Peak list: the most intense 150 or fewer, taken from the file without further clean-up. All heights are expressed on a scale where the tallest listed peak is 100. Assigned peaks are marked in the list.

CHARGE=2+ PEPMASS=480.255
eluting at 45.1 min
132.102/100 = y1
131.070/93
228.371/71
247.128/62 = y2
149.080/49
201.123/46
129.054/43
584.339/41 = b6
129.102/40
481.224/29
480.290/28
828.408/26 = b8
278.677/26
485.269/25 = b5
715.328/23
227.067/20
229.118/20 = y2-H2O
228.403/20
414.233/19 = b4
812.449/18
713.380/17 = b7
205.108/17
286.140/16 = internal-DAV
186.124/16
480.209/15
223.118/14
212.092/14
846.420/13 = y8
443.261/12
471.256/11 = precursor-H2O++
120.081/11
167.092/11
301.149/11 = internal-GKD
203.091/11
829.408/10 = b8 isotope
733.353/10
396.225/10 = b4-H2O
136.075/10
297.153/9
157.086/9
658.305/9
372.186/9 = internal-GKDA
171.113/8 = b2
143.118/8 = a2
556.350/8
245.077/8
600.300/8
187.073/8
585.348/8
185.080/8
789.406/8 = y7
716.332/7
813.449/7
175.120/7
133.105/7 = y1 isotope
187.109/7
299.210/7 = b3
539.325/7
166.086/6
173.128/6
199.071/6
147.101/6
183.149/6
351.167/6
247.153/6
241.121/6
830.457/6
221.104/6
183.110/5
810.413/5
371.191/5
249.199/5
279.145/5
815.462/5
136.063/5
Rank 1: LGKDAVEDL [confident, 99%]
Modified residues: none
Explained intensity: 33%
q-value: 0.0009
Protein match: Dermcidin (DCD, P81605)
Protein positions: 83-91
Taxon: Homo sapiens
Measured neutral mass: 958.495 Da

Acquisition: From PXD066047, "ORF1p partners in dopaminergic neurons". Organisms in this study: Homo sapiens and Mus musculus. Sample details: material: differentiated dopaminergic neurons. The digest was prepared with trypsin. Instrument: Orbitrap Exploris 480; fragmentation: HCD.